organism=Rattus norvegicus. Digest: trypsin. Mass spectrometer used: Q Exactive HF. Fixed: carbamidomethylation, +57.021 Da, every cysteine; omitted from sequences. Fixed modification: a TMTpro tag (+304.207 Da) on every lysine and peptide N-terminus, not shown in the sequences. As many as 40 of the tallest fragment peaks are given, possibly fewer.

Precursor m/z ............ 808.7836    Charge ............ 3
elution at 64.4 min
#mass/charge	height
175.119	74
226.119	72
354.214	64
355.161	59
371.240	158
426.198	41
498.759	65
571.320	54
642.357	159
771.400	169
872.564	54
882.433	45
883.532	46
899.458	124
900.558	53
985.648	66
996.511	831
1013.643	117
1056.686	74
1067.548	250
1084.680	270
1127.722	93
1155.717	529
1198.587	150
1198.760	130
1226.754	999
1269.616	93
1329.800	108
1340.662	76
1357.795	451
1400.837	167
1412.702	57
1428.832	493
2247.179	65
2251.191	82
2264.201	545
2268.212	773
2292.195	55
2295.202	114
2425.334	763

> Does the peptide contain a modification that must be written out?
Nope.

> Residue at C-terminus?
Arginine, R.

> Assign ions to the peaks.
175.12 [y1], 371.24 [y3], 571.32 [y5], 642.36 [y6], 771.40 [y7], 899.46 [y8], 996.51 [y9], 498.76 [y9++], 1067.55 [y10], 1198.59 [y11], 1269.62 [y12], 1340.66 [y13], 900.56 [b6], 1013.64 [b7], 1084.68 [b8], 1155.72 [b9], 1226.75 [b10], 1357.80 [b11], 1428.83 [b12], 354.21 [y3-NH3], 882.43 [y8-NH3], 883.53 [b6-NH3], 872.56 [a6], 985.65 [a7], 1056.69 [a8], 1127.72 [a9], 1198.76 [a10], 1329.80 [a11], 1400.84 [a12], 226.12 [internal-PQ], 355.16 [internal-PQE], 426.20 [internal-APQE]

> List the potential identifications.
VRPGSVLAAAMAPQEAAEPVR (99%)

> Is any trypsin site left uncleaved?
Zero.

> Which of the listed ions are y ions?
y1, y3, y5, y6, y7, y8, y9, y10, y11, y12 and y13.

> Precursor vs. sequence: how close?
The computed m/z is 808.7833; the error is therefore +0.4 ppm.